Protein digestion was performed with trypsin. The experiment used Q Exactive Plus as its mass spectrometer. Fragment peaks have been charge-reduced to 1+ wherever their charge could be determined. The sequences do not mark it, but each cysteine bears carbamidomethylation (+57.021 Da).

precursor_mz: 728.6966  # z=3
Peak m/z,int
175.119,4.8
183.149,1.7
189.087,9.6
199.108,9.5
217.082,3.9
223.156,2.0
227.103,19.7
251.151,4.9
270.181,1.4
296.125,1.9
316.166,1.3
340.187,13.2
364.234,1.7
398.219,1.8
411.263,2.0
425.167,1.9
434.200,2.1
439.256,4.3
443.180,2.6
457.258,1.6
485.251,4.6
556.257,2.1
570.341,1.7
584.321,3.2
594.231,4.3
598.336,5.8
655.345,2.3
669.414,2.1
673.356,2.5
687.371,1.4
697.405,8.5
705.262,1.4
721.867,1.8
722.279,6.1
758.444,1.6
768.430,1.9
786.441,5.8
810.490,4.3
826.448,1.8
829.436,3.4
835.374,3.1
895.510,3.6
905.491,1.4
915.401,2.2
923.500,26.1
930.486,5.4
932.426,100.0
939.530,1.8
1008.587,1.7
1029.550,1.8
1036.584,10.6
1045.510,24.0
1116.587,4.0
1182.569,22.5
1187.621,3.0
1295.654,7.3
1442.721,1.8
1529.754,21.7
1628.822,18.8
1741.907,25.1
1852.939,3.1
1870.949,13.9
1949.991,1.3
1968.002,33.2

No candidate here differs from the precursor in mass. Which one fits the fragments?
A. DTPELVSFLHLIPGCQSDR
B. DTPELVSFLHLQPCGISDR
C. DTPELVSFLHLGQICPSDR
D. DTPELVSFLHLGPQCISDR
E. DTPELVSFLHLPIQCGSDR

Option: E; peptide: DTPELVSFLHLPIQCGSDR.

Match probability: 99%
Fragment matches: y8 = 932.426 | y17 = 1968.002 | y15 = 1741.907 | y9 = 1045.510 | y10 = 1182.569 | y13 = 1529.754 | int PE = 227.103 | y14 = 1628.822 | y16 = 1870.949 | int PEL = 340.187 | a2 = 189.087 | int TP = 199.108 | y11 = 1295.654 | int LH = 251.151 | y1 = 175.119 | int SFLH = 485.251 | int PELV = 439.256 | y5 = 594.231 | b2 = 217.082 | y16-18 = 1852.939 | y7 = 835.374 | b4 = 443.180 | int PELVSF = 673.356 | y8-17 = 915.401 | b5 = 556.257 | y4 = 434.200 | int LH-28 = 223.156 | b3-18 = 296.125 | b4-18 = 425.167 | y12 = 1442.721 | y12^2 = 721.867 | int FLH = 398.219 | int LHL = 364.234 | y6-17 = 705.262 | y17-18 = 1949.991